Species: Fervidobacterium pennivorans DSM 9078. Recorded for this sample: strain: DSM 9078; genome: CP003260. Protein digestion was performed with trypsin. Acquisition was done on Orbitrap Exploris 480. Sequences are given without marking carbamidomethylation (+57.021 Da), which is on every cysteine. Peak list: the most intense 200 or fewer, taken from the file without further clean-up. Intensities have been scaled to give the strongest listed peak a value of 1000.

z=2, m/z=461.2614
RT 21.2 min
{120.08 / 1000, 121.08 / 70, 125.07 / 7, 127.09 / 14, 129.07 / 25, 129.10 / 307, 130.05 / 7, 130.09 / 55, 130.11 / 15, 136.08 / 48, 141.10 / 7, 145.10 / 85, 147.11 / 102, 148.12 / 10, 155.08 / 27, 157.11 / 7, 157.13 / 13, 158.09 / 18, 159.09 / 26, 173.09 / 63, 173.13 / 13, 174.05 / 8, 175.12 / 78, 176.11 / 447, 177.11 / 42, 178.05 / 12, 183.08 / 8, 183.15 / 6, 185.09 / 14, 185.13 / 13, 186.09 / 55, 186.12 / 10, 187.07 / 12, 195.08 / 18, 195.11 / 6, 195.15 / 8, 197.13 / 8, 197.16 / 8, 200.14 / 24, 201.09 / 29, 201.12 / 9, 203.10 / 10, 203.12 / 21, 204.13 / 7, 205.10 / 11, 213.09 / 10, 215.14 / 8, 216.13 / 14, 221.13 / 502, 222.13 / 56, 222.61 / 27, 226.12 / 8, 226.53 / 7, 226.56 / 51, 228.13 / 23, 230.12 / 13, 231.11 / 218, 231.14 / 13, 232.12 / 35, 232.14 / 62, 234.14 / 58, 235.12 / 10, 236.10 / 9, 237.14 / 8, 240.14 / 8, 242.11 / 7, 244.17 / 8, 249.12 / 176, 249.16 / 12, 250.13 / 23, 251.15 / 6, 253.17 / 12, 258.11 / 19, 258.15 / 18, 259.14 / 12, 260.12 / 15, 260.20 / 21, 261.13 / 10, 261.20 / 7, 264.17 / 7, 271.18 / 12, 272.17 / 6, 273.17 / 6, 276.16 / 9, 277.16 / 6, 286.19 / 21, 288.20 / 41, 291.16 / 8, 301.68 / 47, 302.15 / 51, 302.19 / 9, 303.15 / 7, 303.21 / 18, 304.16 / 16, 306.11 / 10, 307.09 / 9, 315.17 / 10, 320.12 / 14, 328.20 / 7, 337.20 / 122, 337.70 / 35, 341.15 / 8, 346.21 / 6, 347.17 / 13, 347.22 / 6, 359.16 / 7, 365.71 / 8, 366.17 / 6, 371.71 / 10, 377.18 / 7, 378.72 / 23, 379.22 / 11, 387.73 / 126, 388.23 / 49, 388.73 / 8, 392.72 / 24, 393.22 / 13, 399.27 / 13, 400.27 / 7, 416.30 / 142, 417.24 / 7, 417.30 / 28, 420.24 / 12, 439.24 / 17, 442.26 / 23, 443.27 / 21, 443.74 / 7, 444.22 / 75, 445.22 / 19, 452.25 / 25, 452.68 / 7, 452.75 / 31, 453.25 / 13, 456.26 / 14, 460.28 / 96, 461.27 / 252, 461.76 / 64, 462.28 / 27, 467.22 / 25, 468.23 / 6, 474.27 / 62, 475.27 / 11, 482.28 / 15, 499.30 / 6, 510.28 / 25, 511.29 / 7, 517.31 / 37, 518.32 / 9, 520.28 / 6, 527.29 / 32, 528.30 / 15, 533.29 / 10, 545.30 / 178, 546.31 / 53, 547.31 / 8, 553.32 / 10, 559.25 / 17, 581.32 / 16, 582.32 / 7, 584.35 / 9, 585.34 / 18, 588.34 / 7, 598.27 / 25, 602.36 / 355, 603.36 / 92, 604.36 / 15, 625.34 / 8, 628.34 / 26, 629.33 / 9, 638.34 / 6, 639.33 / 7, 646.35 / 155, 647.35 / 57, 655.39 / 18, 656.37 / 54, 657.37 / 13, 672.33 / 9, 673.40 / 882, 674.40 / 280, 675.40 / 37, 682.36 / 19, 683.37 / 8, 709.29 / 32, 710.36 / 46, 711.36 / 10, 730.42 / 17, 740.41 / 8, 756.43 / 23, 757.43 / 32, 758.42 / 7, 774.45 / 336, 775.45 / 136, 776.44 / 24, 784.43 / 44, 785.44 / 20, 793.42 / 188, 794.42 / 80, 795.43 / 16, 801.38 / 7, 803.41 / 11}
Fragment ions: 120.08 is immonium F, 121.08 is immonium F 13C, 129.07 is internal-AG, 129.10 is y1-H2O, 130.09 is y1-NH3, 130.11 is y1-H2O 13C, 145.10 is internal-TA-CO, 147.11 is y1, 148.12 is y1 13C, 155.08 is internal-TA-H2O, 173.09 is internal-TA, 187.07 is internal-GE, 221.13 is a2, 222.13 is a2 13C, 230.12 is internal-TAG, 231.11 is b2-H2O, 232.12 is b2-H2O 13C, 249.12 is b2, 250.13 is b2 13C, 258.11 is internal-AGE, 264.17 is y4-H2O(2+), 286.19 is y2-NH3, 301.68 is y5(2+), 302.15 is b3-H2O, 302.19 is y5(2+) 13C, 303.15 is b3-H2O 13C, 303.21 is y2, 328.20 is y6-H2O(2+), 337.20 is y6(2+), 337.70 is y6(2+) 13C, 359.16 is internal-TAGE, 377.18 is b4, 378.72 is y7-H2O(2+), 379.22 is y7-H2O(2+) 13C, 387.73 is y7(2+), 388.23 is y7(2+) 13C, 388.73 is y7(2+) 13C2, 399.27 is y3-NH3, 416.30 is y3, 417.30 is y3 13C, 452.25 is p-H2O(2+), 456.26 is internal-GELR, 584.35 is y5-H2O, 585.34 is y5-NH3, 602.36 is y5, 603.36 is y5 13C, 604.36 is y5 13C2, 655.39 is y6-H2O, 656.37 is y6-NH3, 673.40 is y6, 674.40 is y6 13C, 675.40 is y6 13C2, 756.43 is y7-H2O, 774.45 is y7, 775.45 is y7 13C
Possible identities:
  FTAGELRK (confidence 99%)
Modifications: none
Elemental formula: C41H68N12O12
Calculated monoisotopic mass: 920.5080 Da
Precursor error: +0.3 ppm
Share of listed intensity explained: 60%
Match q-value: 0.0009
Taxon: Fervidobacterium pennivorans
Order not shown by the fragments: none